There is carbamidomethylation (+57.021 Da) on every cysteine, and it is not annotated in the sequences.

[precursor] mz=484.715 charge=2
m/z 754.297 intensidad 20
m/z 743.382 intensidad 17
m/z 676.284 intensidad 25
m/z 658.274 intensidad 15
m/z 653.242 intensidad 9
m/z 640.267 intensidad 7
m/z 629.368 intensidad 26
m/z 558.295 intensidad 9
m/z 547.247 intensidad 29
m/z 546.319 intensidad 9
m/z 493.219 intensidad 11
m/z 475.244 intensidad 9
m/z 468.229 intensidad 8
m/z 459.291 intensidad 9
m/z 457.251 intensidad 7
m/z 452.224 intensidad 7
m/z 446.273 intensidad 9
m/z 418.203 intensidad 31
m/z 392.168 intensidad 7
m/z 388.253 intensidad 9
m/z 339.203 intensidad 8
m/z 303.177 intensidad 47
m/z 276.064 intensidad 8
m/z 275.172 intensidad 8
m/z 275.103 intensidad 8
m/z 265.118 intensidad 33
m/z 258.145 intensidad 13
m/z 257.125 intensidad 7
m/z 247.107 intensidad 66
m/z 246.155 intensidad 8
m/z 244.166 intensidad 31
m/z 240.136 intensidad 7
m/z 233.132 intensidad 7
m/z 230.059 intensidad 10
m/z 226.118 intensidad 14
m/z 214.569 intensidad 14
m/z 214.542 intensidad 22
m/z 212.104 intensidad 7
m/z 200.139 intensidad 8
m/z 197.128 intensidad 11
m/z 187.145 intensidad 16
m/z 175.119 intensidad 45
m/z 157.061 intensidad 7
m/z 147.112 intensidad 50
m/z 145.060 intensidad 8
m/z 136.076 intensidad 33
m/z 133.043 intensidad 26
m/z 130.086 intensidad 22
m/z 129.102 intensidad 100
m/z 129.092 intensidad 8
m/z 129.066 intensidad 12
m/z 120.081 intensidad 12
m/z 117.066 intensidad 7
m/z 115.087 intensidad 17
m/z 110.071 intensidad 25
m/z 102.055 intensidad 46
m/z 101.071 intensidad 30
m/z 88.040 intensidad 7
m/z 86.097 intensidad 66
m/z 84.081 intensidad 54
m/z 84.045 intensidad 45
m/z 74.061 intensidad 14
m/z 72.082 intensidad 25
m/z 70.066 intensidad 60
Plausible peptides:
  CDM(+15.99)SALQK	0.90
Elemental formula: C37H65N11O15S2; Calculated mass: 967.4103 Da; Explained intensity: 34%; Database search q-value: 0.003; Taxon: Homo sapiens; Neutral mass: 967.415 Da
Labelled peaks:
84.045	Q-NH3 immonium
84.081	K-NH3 immonium
86.097	L/I immonium
88.040	D immonium
101.071	Q immonium
129.102	y1-H2O
130.086	y1-NH3
133.043	a1
147.112	y1
258.145	y2-NH3
275.172	y2
276.064	b2
388.253	y3
459.291	y4
546.319	y5

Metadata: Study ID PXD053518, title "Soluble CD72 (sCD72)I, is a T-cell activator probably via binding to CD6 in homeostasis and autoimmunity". Species of origin: Homo sapiens. The sample: material: activated CD4+ T cells; clinical group: healthy; extract: anti-V5 immunoprecipitation, in-gel tryptic digest. The peptides result from digestion with trypsin. MS/MS on Q Exactive HF, fragmentation by HCD.